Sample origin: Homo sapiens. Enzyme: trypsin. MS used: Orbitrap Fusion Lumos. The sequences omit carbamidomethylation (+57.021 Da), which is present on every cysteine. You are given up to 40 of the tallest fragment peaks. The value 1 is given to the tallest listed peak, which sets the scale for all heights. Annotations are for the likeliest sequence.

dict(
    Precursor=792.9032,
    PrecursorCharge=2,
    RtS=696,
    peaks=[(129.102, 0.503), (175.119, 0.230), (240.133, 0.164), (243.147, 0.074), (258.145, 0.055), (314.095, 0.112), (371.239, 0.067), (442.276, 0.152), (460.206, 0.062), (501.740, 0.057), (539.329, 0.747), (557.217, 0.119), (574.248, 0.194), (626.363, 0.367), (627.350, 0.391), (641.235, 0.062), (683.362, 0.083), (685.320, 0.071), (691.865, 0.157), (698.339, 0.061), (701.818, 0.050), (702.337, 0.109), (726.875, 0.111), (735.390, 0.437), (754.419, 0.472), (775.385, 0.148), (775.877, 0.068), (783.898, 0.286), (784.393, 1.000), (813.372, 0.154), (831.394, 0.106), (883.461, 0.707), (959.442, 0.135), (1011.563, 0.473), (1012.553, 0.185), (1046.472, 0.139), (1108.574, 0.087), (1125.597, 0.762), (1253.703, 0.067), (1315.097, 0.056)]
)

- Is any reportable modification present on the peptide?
  No, none to report.

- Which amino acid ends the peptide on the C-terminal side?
  That is arginine (R).

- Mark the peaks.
  175.119 -> y1, 442.276 -> y4, 539.329 -> y5, 626.363 -> y6, 754.419 -> y7, 883.461 -> y8, 1011.563 -> y9, 1125.597 -> y10, 1253.703 -> y11, 627.350 -> y11 2+, 691.865 -> y12 2+, 735.390 -> y13 2+, 460.206 -> b4, 574.248 -> b5, 702.337 -> b6, 831.394 -> b7, 959.442 -> b8, 1046.472 -> b9, 1108.574 -> y10-NH3, 683.362 -> y12-NH3 2+, 726.875 -> y13-NH3 2+, 314.095 -> b3-H2O, 557.217 -> b5-NH3, 685.320 -> b6-NH3, 813.372 -> b7-H2O, 783.898 -> prec-H2O 2+, 784.393 -> prec-NH3 2+, 240.133 -> internal EK-H2O, 243.147 -> internal KN, 258.145 -> internal EK, 371.239 -> internal KNK

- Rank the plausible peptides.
  DSEKNKEQSPPGLR - firm, 99%

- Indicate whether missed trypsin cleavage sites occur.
  Missed sites: 2, after K4 and K6.

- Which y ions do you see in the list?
  y1, y4, y5, y6, y7, y8, y9, y10, y11, y12 and y13.

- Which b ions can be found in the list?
  b4, b5, b6, b7, b8 and b9.